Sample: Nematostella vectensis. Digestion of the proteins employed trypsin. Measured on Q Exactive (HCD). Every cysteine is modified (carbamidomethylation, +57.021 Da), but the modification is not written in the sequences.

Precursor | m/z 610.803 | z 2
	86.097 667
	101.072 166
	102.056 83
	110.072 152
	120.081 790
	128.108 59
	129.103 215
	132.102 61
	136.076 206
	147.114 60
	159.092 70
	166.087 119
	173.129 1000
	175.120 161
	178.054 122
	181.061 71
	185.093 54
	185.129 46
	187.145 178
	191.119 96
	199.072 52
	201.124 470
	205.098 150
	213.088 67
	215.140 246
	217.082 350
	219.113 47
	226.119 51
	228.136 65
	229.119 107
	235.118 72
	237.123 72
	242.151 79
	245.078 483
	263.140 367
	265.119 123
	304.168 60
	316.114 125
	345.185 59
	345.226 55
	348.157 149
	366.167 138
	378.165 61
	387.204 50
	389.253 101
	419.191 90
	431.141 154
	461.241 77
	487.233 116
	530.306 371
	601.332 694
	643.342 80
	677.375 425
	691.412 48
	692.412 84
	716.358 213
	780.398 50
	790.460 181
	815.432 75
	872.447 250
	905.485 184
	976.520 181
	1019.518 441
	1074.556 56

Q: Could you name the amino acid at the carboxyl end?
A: The residue is arginine (R).

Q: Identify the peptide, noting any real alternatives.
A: {"DEADLFGQAVR": 0.99}

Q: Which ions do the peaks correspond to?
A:
120.08  imm(F)
86.10  imm(L/I)
245.08  b2
677.38  y6
530.31  y5
217.08  a2
905.49  y8
790.46  y7
976.52  y9
101.07  imm(Q)
175.12  y1
431.14  b4
316.11  b3
102.06  imm(E)
345.23  y3
Likely co-fragmented peptide: TVFGVDPDLTR [z=2] - b2 201.12, y3 389.25, y5 601.33, y6 716.36, y7 815.43, y8 872.45, y9 1019.52